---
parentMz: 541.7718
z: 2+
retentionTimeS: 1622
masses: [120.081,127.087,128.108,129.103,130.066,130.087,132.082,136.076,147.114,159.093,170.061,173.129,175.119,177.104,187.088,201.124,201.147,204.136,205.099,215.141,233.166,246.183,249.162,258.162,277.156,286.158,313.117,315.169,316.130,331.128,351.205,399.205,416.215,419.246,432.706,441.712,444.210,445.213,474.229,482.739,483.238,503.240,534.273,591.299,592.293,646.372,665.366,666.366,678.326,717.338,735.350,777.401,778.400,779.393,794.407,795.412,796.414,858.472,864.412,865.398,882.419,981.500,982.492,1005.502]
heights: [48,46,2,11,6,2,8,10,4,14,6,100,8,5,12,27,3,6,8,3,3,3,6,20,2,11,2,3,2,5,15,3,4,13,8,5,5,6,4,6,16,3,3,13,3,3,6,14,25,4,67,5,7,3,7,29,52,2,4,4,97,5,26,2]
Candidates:
1) SIFGSGDLMR - 0.99
Molecular formula: C46H75N13O15S | Explained intensity: 51% | Bond coverage: 7 of 9 | From protein: BREX system P-loop protein BrxC (DEACI_0022, A0A8S0WR72) | Position in protein: 727-736 | Organism: Acididesulfobacillus acetoxydans | Measured neutral mass: 1081.529 Da | Residues the ladder does not order: S1-I2, L8-M9
Peaks accounted for: imm(F) = 120.081 | a2 = 173.129 | y1 = 175.119 | int. FG-CO = 177.104 | b2 = 201.124 | int. FG = 205.099 | y3 = 419.246 | y8-H2O^2 = 432.706 | y8^2 = 441.712 | y4 = 534.273 | y5 = 591.299 | y6 = 678.326 | y7-H2O = 717.338 | y7 = 735.350 | y8-H2O = 864.412 | y8-NH3 = 865.398 | y8 = 882.419

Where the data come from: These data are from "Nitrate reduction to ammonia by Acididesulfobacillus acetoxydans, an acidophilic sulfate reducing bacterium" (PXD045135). Source organism: Acididesulfobacillus acetoxydans. Recorded for this sample: strain: DSM 29876; material: cells; medium: anoxic basal medium with glycerol and yeast extract; time: mid-exponential phase; treatment: nitrate as electron acceptor (20 mM nitrate). The proteins underwent trypsin digestion. Instrument: Orbitrap Exploris 480 (fragmentation by HCD).